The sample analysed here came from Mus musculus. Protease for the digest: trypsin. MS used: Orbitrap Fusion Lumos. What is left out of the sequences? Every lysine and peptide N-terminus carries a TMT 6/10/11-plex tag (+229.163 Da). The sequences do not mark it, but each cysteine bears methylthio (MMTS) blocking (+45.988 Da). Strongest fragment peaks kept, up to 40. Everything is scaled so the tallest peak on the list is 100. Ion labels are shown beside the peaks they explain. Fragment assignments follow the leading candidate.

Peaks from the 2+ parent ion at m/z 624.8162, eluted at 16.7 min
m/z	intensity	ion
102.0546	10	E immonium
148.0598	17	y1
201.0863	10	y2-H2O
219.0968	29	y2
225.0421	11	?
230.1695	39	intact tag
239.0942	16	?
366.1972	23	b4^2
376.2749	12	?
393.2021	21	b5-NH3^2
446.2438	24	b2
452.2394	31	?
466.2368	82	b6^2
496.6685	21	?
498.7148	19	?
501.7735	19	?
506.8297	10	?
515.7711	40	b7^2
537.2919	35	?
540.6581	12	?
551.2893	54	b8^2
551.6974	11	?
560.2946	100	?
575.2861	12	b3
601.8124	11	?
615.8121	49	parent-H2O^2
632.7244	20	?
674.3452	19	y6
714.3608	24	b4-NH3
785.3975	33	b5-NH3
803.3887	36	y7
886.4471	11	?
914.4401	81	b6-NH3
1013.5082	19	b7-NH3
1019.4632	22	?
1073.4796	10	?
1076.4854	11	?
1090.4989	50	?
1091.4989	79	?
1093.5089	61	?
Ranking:
- SEERAEVAE | 99%
Mods: only the fixed ones
Formula: C48[13C]4H86N13[15N]O21
Error: -1.4 ppm
Share of listed intensity explained: 52%
Backbone bonds with an ion: 6 of 8
From protein: Tropomyosin beta chain (Tpm2, P58774)
Specificity: one end was not made by the enzyme
Order not shown by the fragments: S1-E2, A5-E6